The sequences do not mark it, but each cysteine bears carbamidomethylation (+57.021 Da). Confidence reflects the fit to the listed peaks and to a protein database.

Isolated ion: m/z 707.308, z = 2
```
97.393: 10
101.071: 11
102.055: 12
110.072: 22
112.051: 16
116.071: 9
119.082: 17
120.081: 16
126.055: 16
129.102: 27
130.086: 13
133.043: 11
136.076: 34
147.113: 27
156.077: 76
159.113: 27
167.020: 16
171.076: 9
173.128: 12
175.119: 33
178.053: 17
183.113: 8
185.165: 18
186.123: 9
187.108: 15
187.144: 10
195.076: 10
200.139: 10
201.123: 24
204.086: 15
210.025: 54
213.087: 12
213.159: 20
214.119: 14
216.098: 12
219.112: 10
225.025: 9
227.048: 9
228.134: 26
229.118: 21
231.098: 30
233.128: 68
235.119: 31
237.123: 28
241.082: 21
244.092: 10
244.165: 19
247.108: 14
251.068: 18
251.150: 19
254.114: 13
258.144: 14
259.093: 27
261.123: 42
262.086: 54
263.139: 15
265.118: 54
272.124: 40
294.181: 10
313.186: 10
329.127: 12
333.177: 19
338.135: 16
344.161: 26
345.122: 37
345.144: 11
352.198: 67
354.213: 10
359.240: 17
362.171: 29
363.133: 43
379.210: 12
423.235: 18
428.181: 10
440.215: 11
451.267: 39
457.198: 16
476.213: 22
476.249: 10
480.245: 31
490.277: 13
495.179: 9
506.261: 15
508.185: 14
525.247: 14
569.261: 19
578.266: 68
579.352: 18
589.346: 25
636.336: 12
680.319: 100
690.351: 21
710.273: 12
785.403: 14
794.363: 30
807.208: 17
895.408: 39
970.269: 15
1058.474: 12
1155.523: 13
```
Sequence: EEPYTNPCAPVH
Certainty: firm
Chemical formula: C61H88N16O21S; Calculated monoisotopic mass: 1412.6031 Da; Share of listed intensity explained: 32%; Bond coverage: 8 of 11; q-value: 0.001; Source protein: Purple acid phosphatase (PLOB_00041404, A0ABN8PC85); Position in protein: 352-363; Protein's organism: Porites lobata; Observed mass: 1412.601 Da; Residues the ladder does not order: P7-C8, P10-V11
Interpreted peaks:
156.077 y(1)
352.198 y(3)
423.235 y(4)
680.319 y(6)
794.363 y(7)
895.408 y(8)
1058.474 y(9)
1155.523 y(10)
578.266 y(10)++
259.093 b(2)
569.261 y(10)-H2O++
241.082 b(2)-H2O
338.135 b(3)-H2O
102.055 a(1)
231.098 a(2)
329.127 int. PCA
344.161 int. PYT-H2O
362.171 int. PYT
476.213 int. PYTN
525.247 int. PCAPV
110.072 imm H
133.043 imm C(cam)
136.076 imm Y

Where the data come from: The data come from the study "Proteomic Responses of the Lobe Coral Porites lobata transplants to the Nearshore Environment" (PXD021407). Source species: Porites lobata. Conditions of this sample: material: coral fragment; extract: host S9 post-mitochondrial protein fraction, tryptic digest. Peptides were produced with trypsin as the protease. Fragmentation: HCD; instrument: Q Exactive.